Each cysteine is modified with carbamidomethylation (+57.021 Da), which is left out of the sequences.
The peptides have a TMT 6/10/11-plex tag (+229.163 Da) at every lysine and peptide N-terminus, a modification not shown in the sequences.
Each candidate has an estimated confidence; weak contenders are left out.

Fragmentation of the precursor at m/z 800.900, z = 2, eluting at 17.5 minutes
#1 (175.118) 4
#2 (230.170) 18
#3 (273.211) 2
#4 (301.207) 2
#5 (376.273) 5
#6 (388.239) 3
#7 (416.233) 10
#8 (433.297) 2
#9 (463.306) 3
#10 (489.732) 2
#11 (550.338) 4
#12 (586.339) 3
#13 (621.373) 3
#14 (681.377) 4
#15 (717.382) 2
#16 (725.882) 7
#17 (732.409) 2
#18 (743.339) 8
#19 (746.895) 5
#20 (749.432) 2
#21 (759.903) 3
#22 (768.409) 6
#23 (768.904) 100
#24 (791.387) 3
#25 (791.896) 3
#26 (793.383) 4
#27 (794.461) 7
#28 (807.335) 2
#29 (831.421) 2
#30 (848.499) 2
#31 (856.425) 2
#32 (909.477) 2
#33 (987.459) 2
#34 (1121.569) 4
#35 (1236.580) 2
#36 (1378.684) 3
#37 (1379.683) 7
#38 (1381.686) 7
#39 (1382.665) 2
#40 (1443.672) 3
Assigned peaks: 376.27 [y1], 463.31 [y2], 550.34 [y3], 681.38 [y4], 794.46 [y5], 909.48 [y6], 301.21 [b1], 416.23 [b2], 807.34 [b5], 1121.57 [y8-CH4SO], 743.34 [b5-CH4SO], 856.43 [b6-CH4SO], 987.46 [b7-CH4SO], 273.21 [a1], 388.24 [a2], 768.90 [p-CH4SO 2+], 791.90 [p-H2O 2+], 230.17 [intact tag]
Candidates:
1. ADM[Oxidation]EDLMSSK [0.99]
Modified residues: oxidation on M3
Formula: C60[13C]8H115N13[15N]2O24S2
Explained intensity: 71%
Backbone bonds with an ion: 8 of 9
Order taken from the database: M3-E4

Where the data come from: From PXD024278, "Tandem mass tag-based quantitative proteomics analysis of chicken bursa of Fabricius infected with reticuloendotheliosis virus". Taxonomy: Gallus gallus. Experimental condition: strain: specific-pathogen-free chicken; material: bursa of Fabricius; fraction: 5. The proteins underwent trypsin digestion. Fragmentation by HCD; spectra measured on Q Exactive Plus.